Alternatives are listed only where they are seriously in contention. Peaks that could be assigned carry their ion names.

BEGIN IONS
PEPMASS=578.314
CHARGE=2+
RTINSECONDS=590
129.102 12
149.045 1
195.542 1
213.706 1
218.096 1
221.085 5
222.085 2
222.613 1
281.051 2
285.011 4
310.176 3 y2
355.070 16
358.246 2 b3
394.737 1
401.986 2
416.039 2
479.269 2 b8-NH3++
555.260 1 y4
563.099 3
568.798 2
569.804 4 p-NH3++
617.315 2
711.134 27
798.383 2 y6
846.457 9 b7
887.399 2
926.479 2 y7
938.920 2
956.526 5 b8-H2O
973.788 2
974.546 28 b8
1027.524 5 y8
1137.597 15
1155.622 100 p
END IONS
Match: KTKKDNMKY [99%]
PTMs: none
Molecular formula: C50H86N14O15S
Monoisotopic mass: 1154.6118 Da
Explained intensity: 61%
Bond coverage: 6 of 8
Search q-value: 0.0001
Organism: Homo sapiens
Neutral mass: 1154.613 Da
Order not fixed by the main ion series: K4-D5, N6-M7

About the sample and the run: Derived from Homo sapiens. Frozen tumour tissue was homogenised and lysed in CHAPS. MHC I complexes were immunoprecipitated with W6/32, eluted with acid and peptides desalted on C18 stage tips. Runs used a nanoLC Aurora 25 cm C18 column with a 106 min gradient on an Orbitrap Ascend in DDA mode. Sample conditions: material: primary tumor tissue (colon); clinical group: colorectal adenocarcinoma; extract: HLA class I peptides (W6/32 immunoprecipitation). Protease: none. MS/MS acquired on Orbitrap Ascend.